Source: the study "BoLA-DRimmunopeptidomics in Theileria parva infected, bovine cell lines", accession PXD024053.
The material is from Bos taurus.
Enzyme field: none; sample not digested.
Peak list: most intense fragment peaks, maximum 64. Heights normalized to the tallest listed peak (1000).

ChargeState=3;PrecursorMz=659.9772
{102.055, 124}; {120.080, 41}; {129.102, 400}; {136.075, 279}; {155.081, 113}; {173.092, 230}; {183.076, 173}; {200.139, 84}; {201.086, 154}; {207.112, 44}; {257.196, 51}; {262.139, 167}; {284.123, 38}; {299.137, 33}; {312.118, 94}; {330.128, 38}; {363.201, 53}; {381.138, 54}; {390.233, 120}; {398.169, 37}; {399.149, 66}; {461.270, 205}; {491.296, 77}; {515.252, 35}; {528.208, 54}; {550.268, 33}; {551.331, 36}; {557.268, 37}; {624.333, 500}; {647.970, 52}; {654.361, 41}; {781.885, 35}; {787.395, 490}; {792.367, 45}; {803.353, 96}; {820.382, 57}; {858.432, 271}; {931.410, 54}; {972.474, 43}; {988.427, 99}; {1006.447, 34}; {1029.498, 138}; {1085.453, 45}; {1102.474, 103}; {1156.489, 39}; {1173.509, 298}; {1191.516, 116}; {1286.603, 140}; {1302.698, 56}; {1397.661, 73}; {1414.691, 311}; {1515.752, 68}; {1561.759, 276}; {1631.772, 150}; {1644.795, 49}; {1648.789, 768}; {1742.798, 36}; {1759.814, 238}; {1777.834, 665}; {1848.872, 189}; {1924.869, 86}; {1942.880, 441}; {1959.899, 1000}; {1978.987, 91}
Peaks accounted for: a1 = 102.055, imm. F = 120.080, imm. Y = 136.075, a2 = 173.092, b2-H2O = 183.076, int(AK) = 200.139, b2 = 201.086, int(KK) = 257.196, y2 = 262.139, b3-H2O = 312.118, b3 = 330.128, int(SFK) = 363.201, y3 = 390.233, int(AYY) = 398.169, b4-H2O = 399.149, y4 = 461.270, int(YAKK) = 491.296, y9^2+ = 515.252, y14^3+ = 550.268, y5 = 624.333, y6 = 787.395, b7-H2O = 803.353, y7 = 858.432, b8-H2O = 931.410, y8 = 972.474, b9-H2O = 988.427, b9 = 1006.447, y9 = 1029.498, b10-H2O = 1102.474, b11-H2O = 1173.509, b11 = 1191.516, y11 = 1286.603, y12-NH3 = 1397.661, y12 = 1414.691, y13 = 1561.759, y14-NH3 = 1631.772, y14 = 1648.789, y15-H2O = 1759.814, y15 = 1777.834, y16 = 1848.872
Sequence: EAESFKEQGNAYYAKKD
How sure: 99%
Modifications: none
Chemical formula: C87H128N22O31
Calculated monoisotopic mass: 1976.9116 Da
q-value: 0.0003
Species: Bos taurus
Neutral mass: 1976.910 Da